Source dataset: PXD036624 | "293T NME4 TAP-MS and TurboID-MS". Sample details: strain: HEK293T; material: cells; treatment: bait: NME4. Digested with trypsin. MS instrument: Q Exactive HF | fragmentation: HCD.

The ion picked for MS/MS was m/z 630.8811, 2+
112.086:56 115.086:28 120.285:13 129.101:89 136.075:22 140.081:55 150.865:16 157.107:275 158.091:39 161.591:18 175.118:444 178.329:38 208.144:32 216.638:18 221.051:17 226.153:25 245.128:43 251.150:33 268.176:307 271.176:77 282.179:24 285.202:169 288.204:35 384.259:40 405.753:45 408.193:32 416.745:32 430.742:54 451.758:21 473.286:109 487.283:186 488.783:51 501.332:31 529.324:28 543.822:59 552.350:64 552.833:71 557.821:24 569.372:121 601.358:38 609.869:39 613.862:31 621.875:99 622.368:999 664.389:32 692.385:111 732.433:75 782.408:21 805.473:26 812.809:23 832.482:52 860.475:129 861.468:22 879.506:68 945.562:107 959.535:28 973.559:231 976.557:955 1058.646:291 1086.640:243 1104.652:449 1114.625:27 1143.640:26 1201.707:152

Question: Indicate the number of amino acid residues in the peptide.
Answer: Residue count: 10.

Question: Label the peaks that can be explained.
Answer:
- 112.086: R-NH3 immonium
- 136.075: Y immonium
- 157.107: y1-H2O
- 158.091: y1-NH3
- 175.118: y1
- 226.153: internal KP
- 245.128: internal PF
- 268.176: b2-NH3
- 271.176: y2-NH3
- 282.179: internal PAL
- 285.202: b2
- 288.204: y2
- 384.259: y3-NH3
- 408.193: internal PFY
- 430.742: b7++
- 487.283: b8++
- 488.783: y8++
- 529.324: b4
- 543.822: b9++
- 552.350: y5-NH3
- 552.833: y9++
- 569.372: y5
- 621.875: parent-H2O++
- 622.368: parent-NH3++
- 664.389: a5
- 692.385: b5
- 732.433: y6
- 832.482: a7
- 860.475: b7
- 879.506: y7
- 945.562: a8
- 959.535: y8-NH3
- 973.559: b8
- 976.557: y8
- 1058.646: a9
- 1086.640: b9
- 1104.652: y9

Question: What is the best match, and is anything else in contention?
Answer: RKPFYPALIR
Estimated confidence: 0.99